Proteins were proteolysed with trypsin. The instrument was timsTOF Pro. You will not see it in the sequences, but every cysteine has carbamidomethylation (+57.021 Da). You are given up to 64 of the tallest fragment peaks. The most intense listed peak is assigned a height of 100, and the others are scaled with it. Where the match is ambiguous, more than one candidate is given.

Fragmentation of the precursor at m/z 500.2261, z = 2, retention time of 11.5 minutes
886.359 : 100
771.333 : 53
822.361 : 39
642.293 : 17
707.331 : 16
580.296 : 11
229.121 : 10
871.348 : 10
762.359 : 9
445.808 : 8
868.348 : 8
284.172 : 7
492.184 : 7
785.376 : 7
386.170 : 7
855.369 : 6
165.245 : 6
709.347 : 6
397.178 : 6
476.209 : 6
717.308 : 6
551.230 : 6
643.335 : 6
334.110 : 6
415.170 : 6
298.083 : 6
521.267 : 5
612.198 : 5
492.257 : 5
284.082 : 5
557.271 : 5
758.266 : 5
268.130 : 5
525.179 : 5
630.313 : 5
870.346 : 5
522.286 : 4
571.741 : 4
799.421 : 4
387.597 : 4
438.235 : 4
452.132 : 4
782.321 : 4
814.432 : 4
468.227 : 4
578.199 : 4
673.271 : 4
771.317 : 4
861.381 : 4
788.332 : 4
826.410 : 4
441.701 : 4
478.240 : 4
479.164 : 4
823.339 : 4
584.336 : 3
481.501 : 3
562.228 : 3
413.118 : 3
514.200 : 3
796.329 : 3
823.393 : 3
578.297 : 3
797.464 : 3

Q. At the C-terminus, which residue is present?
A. K, lysine.

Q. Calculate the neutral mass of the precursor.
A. Subtract 1.00728 from the m/z and multiply the result by 2: 998.438 Da.

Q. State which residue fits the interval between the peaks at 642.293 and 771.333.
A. Gap of 129.040 observed, consistent with residue mass 129.043 for glutamate (E).

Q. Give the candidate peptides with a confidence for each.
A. IDEGM(+15.99)YAGK, probable

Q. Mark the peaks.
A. 886.359 is y8 | 771.333 is y7 | 822.361 is y8-CH4SO | 642.293 is y6 | 229.121 is b2 | 868.348 is y8-H2O | 386.170 is y7(2+) | 397.178 is b4-H2O | 334.110 is EGM(+15.99) internal | 438.235 is y4 | 468.227 is prec-CH4SO(2+) | 562.228 is b5 | 796.329 is b7 | 578.297 is y6-CH4SO

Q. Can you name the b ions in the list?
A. b2, b5 and b7.